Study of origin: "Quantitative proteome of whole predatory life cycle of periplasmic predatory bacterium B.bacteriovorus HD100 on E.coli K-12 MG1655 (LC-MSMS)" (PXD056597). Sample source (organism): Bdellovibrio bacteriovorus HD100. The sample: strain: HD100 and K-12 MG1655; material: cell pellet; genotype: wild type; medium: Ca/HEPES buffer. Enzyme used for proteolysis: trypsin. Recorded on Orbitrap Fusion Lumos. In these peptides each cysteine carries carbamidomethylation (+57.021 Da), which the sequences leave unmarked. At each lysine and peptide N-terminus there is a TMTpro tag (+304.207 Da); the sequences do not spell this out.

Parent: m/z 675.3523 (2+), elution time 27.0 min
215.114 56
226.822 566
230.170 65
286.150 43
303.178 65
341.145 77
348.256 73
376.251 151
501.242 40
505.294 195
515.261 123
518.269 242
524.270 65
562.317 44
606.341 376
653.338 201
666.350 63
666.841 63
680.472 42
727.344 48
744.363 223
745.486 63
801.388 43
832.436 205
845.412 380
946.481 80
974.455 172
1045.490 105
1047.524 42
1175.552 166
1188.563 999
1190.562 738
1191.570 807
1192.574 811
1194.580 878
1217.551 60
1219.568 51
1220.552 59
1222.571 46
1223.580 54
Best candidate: AETPENTAGR (secure)
Molecular formula: C49[13C]7H93N15[15N]2O21
Monoisotopic mass: 1348.6907 Da
Intensity explained: 30%
Bonds covered: 6 of 9
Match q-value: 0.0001
Ions assigned: 303.178 is y3; 518.269 is y5; 744.363 is y7; 845.412 is y8; 974.455 is y9; 376.251 is b1; 505.294 is b2; 606.341 is b3; 832.436 is b5; 946.481 is b6; 1047.524 is b7; 215.114 is y2-NH3; 286.150 is y3-NH3; 501.242 is y5-NH3; 727.344 is y7-NH3; 348.256 is a1; 666.350 is parent-H2O++; 666.841 is parent-NH3++; 341.145 is internal PEN